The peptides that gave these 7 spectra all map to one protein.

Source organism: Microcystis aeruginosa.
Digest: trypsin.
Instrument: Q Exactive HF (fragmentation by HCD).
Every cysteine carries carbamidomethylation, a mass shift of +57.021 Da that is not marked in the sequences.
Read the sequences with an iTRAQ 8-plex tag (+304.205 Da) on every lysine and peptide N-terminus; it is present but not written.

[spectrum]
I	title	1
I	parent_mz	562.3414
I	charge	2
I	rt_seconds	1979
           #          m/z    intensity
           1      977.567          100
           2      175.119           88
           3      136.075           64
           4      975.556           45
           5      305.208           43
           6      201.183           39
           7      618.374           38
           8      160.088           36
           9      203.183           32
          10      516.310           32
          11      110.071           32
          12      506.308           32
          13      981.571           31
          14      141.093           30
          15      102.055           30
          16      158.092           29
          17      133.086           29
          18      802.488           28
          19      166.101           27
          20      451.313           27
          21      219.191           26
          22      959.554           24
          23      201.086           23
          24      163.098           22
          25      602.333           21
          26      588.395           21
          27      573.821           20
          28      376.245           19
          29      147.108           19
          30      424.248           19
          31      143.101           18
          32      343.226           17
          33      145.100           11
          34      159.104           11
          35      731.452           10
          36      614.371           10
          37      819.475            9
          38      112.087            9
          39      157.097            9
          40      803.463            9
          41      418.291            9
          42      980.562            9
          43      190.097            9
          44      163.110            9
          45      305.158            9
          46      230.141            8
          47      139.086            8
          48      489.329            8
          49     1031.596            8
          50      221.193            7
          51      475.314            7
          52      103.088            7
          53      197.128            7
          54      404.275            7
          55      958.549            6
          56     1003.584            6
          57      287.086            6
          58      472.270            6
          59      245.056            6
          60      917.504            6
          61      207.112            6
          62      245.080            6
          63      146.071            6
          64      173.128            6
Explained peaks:
ion	m/z
Imm-E	102.055
Imm-R-NH3	112.087
y1-NH3	158.092
y1	175.119
y2-NH3	305.158
tag ion	305.208
b1	376.245
b2	489.329
y4	506.308
b3	618.374
b4	731.452
b5	802.488
Possible identities:
  ALELAFR (95%)

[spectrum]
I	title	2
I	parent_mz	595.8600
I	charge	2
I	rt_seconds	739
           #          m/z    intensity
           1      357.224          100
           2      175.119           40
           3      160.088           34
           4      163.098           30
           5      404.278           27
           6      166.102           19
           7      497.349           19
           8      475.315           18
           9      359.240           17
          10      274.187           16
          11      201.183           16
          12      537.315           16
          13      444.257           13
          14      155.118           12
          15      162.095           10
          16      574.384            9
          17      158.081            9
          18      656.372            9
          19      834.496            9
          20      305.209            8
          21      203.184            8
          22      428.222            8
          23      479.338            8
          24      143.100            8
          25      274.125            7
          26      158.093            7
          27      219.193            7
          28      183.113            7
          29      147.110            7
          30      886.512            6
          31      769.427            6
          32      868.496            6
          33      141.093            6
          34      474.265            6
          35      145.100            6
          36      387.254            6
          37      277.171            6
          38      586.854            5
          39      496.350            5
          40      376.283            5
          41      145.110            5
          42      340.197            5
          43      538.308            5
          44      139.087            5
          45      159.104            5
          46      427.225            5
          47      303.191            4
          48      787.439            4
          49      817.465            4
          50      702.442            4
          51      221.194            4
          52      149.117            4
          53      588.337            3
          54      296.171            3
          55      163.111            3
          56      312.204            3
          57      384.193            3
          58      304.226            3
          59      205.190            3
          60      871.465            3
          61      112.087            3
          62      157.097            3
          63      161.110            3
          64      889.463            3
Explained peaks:
ion	m/z
Imm-R-NH3	112.087
y1-NH3	158.093
y1	175.119
y2	274.187
tag ion	305.209
y3-H2O	357.224
a1	376.283
b1	404.278
b2	475.315
b3	574.384
p-H2O^2+	586.854
b4	702.442
y7-H2O	769.427
y7	787.439
Possible identities:
  VAVQNTVR (99%)

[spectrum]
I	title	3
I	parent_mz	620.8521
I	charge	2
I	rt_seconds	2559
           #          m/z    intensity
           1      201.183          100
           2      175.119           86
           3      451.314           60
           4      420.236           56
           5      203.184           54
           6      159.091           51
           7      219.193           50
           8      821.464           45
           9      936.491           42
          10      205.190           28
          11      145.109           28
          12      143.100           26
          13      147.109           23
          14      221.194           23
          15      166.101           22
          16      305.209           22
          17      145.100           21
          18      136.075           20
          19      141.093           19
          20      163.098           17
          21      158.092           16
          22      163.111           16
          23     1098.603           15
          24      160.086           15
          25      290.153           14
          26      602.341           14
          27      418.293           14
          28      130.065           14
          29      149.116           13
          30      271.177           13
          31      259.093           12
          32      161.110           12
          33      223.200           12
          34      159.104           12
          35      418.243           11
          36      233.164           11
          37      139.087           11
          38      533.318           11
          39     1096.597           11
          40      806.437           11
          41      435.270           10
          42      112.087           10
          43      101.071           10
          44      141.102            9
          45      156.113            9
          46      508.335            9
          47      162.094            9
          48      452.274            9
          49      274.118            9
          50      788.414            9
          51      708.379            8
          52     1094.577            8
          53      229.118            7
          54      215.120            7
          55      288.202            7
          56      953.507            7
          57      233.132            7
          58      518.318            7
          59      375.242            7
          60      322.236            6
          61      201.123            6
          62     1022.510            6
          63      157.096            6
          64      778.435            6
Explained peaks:
ion	m/z
Imm-R-NH3	112.087
y1-NH3	158.092
Imm-W	159.091
y1	175.119
y2-NH3	271.177
y2	288.202
y3-NH3	418.243
b1	420.236
y3	435.270
b2	533.318
b3-H2O	602.341
y5	708.379
a4	778.435
b4-H2O	788.414
b4	806.437
y6	821.464
b5	953.507
Possible identities:
  DLSWFLR (90%)

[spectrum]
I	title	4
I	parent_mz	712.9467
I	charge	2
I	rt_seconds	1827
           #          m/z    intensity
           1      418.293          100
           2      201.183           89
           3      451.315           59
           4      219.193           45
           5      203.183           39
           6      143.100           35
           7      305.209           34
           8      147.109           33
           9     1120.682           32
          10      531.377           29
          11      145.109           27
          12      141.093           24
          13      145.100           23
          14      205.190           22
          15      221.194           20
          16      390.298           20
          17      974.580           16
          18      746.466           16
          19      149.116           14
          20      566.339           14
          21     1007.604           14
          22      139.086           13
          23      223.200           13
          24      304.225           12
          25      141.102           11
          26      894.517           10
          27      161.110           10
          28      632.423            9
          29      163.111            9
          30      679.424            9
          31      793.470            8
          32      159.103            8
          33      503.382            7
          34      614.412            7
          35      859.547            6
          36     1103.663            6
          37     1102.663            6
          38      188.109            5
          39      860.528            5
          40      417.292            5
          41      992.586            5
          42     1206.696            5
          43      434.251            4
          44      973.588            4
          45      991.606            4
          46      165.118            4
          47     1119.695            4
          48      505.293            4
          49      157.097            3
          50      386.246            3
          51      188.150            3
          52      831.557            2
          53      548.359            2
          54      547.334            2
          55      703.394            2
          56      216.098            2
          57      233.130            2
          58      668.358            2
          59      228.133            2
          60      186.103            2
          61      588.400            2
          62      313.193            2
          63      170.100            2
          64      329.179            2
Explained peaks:
ion	m/z
tag ion	305.209
int LTN	329.179
a1	390.298
b1	418.293
y1	451.315
a2	503.382
b2	531.377
y2	566.339
b3-H2O	614.412
b3	632.423
y3	679.424
b4	746.466
y4	793.470
a5	831.557
b5	859.547
y5	894.517
b6	974.580
y6	1007.604
Possible identities:
  LLTNLDK (99%)

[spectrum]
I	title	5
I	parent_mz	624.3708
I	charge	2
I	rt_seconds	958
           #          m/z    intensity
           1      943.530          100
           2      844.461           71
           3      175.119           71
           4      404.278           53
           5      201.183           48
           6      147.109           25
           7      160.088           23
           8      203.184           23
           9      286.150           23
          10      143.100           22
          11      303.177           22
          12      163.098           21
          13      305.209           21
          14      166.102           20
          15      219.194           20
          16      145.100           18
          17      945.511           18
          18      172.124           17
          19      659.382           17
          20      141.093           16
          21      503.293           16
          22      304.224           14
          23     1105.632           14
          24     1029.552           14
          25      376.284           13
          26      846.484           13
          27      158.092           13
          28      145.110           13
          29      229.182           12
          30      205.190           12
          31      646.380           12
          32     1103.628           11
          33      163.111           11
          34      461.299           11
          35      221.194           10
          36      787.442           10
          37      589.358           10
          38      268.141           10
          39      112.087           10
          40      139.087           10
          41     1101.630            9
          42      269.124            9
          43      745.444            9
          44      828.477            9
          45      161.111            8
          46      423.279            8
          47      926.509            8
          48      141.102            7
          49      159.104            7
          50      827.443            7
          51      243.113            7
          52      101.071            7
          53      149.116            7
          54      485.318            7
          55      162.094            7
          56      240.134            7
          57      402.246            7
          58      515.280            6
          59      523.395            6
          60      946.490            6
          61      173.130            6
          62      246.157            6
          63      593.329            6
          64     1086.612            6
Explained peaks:
ion	m/z
Imm-Q	101.071
Imm-R-NH3	112.087
y1-NH3	158.092
y1	175.119
y2-NH3	286.150
y2	303.177
tag ion	305.209
a1	376.284
y3	402.246
b1	404.278
b2	461.299
y4	503.293
b3	589.358
b4	646.380
y6	659.382
b5	745.444
y7	787.442
y8-NH3	827.443
b6-H2O	828.477
y8	844.461
b6	846.484
Possible identities:
  VGQGVTVQR (99%)

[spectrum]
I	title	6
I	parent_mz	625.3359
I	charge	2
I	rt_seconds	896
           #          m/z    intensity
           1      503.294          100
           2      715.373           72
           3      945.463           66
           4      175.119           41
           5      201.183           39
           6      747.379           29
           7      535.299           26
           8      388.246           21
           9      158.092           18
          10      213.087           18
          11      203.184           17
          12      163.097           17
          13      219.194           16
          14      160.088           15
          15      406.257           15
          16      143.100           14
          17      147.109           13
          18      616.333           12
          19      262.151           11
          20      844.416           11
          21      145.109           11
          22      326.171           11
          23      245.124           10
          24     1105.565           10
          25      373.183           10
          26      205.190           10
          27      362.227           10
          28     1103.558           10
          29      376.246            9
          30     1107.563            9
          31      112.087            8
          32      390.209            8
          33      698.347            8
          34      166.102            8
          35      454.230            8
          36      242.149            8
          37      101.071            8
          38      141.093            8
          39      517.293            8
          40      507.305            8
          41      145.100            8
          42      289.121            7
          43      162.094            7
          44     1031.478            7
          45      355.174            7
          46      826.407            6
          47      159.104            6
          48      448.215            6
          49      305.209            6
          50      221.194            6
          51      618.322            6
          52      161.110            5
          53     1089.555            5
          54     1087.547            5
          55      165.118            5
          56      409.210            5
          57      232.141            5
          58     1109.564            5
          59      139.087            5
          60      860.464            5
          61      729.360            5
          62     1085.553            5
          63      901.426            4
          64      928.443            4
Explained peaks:
ion	m/z
Imm-Q	101.071
Imm-R-NH3	112.087
y1-NH3	158.092
y1	175.119
int PD	213.087
int IQ	242.149
y2-NH3	245.124
y2	262.151
int PDI	326.171
y3-NH3	373.183
y3	390.209
b1	406.257
int PDIQ	454.230
y4	503.294
a2	507.305
b2-H2O	517.293
b2	535.299
p-H2O^2+	616.333
y5	618.322
y6-NH3	698.347
y6	715.373
b4	747.379
y7-H2O	826.407
y7	844.416
b5	860.464
Possible identities:
  TEPDIQSR (99%)

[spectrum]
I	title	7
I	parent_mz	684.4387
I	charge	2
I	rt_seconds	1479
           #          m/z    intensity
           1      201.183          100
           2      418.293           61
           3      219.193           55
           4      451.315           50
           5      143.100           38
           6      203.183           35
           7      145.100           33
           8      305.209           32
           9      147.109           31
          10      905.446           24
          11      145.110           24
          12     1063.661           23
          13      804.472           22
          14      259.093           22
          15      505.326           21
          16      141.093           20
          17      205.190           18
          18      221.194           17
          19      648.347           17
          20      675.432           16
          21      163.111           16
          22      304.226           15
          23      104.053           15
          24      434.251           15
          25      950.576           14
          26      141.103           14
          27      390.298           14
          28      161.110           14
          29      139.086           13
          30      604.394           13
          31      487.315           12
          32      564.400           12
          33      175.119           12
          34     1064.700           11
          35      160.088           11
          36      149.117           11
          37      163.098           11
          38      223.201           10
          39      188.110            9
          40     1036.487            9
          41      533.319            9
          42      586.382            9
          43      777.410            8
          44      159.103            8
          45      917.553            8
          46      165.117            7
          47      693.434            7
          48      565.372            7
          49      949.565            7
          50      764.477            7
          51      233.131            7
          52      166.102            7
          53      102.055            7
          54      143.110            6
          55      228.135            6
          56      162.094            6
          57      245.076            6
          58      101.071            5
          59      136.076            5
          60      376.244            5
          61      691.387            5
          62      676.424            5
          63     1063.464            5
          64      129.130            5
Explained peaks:
ion	m/z
Imm-E	102.055
tag ion	305.209
a1	390.298
b1	418.293
y1	451.315
b2-H2O	487.315
b2	505.326
y2	564.400
b3-H2O	586.382
b3	604.394
b4	675.432
y3	693.434
y4	764.477
b5	804.472
b6	917.553
y6	950.576
Possible identities:
  LSVAEIK (98%)

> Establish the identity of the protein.
Phycobiliprotein ApcE (apcE, B0JW16).

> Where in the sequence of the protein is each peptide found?
DLSWFLR (163-169), ALELAFR (350-356), LSVAEIK (565-571), TEPDIQSR (707-714), VGQGVTVQR (715-723), LLTNLDK (731-737), VAVQNTVR (738-745).

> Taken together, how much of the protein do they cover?
6%, that is 53 of 901 residues.